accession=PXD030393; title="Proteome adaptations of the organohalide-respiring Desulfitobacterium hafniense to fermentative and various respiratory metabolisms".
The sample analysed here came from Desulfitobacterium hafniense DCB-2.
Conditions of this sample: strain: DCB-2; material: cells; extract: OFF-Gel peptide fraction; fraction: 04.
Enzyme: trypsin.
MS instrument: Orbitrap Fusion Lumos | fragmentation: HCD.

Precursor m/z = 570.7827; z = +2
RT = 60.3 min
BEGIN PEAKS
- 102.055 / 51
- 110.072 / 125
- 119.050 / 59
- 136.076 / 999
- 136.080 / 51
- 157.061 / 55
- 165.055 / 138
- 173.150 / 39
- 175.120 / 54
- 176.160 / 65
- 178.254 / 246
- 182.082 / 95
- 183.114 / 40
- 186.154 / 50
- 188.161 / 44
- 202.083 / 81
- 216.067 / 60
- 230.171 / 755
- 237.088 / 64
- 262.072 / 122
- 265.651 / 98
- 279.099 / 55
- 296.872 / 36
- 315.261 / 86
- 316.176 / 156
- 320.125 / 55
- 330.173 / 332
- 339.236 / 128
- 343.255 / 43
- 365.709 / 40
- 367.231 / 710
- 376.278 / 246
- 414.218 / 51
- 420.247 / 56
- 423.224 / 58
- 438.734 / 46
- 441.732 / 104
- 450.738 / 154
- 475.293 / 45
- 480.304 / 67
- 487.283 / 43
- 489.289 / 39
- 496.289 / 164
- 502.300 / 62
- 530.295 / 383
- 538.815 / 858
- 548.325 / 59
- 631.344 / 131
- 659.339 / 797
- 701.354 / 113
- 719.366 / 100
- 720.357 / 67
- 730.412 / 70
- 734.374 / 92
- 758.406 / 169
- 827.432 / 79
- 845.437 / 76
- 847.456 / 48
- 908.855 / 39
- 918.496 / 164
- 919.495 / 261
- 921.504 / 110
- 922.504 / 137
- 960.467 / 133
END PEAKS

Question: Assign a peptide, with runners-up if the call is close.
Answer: [TMT6plex]-HYEVSNY, probability 0.98

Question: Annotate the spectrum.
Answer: 102.055 is immonium E, 110.072 is immonium H, 136.076 is immonium Y, 182.082 is y1, 230.171 is tag ion, 279.099 is y2-17, 339.236 is a1, 367.231 is b1, 414.218 is b5-18^2+, 423.224 is b5^2+, 502.300 is a2, 530.295 is b2, 631.344 is a3, 659.339 is b3, 730.412 is a4, 758.406 is b4, 827.432 is b5-18, 845.437 is b5

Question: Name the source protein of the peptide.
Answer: Heme chaperone HemW (Dhaf_4306, B8FUP1), residues 231 to 237.

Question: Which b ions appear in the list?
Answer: b1, b2, b3, b4 and b5.

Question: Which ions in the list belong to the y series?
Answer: y1.